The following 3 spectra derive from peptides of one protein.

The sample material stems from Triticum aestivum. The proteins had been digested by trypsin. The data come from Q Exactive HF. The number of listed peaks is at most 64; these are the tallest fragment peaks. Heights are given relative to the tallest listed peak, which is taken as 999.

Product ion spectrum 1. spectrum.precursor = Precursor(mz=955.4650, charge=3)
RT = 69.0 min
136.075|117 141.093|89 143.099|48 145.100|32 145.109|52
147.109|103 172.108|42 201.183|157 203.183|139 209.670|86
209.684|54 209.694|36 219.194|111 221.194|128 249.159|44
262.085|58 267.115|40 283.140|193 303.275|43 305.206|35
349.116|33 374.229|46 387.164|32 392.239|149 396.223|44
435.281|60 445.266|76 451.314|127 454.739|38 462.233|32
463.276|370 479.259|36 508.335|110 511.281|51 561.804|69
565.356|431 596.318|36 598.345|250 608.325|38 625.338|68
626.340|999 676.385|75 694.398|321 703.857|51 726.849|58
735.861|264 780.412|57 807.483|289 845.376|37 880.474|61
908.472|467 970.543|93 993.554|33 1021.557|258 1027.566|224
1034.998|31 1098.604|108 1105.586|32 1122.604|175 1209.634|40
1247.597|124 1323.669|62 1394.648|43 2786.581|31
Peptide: (itraq8)-SAYPGQITSNM(ox)FC(mmts)AGYLEGGK(itraq8) (prob. 99%)
Ion assignments:
136.08	imm. Y
262.09	internal NM(ox)
283.14	internal PGQ
349.12	internal SNM(ox)
392.24	b1
396.22	internal PGQI
435.28	a2
445.27	b2-H2O
451.31	y1
463.28	b2
508.34	y2
565.36	y3
598.35	a3
608.33	b3-H2O
626.34	b3
676.39	y4-H2O
694.40	y4
780.41	b5
807.48	y5
880.47	a6
908.47	b6
970.54	y6
993.55	a7
1021.56	b7
1027.57	y7
1098.60	y8
1105.59	b8-NH3
1122.60	b8
1209.63	b9
1247.60	y9
1323.67	b10
1394.65	y10

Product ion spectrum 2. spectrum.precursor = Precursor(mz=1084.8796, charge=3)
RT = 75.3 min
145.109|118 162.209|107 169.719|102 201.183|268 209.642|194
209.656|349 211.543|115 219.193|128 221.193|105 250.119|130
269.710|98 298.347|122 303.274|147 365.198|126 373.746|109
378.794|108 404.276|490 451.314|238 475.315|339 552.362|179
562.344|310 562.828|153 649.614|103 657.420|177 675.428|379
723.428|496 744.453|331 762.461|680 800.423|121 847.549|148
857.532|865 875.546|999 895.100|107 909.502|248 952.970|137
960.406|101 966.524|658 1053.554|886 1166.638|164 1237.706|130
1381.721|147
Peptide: (itraq8)-VASISLPTSC(mmts)ASAGTQC(mmts)LISGWGNTK(itraq8) (prob. 99%)
Ion assignments:
404.28	b1
451.31	y1
475.32	b2
552.36	y2
562.34	b3
657.42	b4-H2O
675.43	b4
723.43	y4
744.45	b5-H2O
762.46	b5
847.55	a6
857.53	b6-H2O
875.55	b6
909.50	y5
966.52	y6
1053.55	y7
1166.64	y8

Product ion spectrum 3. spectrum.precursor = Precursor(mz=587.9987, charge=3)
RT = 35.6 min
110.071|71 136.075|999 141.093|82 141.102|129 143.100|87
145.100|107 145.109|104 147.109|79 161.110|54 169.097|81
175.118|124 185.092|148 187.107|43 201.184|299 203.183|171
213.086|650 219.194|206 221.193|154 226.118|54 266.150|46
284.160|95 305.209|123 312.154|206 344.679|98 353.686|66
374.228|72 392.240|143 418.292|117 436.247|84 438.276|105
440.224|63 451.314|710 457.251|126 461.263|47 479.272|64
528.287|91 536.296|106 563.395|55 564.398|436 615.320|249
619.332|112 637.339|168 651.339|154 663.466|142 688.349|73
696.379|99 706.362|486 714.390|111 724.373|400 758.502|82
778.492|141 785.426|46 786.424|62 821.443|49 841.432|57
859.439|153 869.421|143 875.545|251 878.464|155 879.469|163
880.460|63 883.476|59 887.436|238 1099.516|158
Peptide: (itraq8)-SSGTSYPDVLK(itraq8) (prob. 99%)
Ion assignments:
136.08	imm. Y
185.09	internal PD-CO
213.09	internal PD
305.21	cleaved tag
312.15	internal PDV
392.24	b1
438.28	y5++
451.31	y1
461.26	b2-H2O
479.27	b2
536.30	b3
564.40	y2
619.33	b4-H2O
637.34	b4
663.47	y3
696.38	a5
706.36	b5-H2O
724.37	b5
778.49	y4
859.44	a6
869.42	b6-H2O
875.55	y5
887.44	b6
1099.52	b8
Probable co-eluting peptide: (itraq8)-MTNLGGPAVSAPQGR, 3+, precursor 587.32. Ions: y1 175.12, y4 457.25, y5 528.29, y6 615.32, b3 651.34, y7 714.39, y8 785.43, b5 821.44, b6 878.46

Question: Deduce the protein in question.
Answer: Serine protease 1 (PRSS1, P00760, Bos taurus).

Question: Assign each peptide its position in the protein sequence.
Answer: VASISLPTSCASAGTQCLISGWGNTK (123-148), SSGTSYPDVLK (149-159), SAYPGQITSNMFCAGYLEGGK (173-193).

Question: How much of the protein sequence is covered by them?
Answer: That is 58 of 246 residues, so 24%.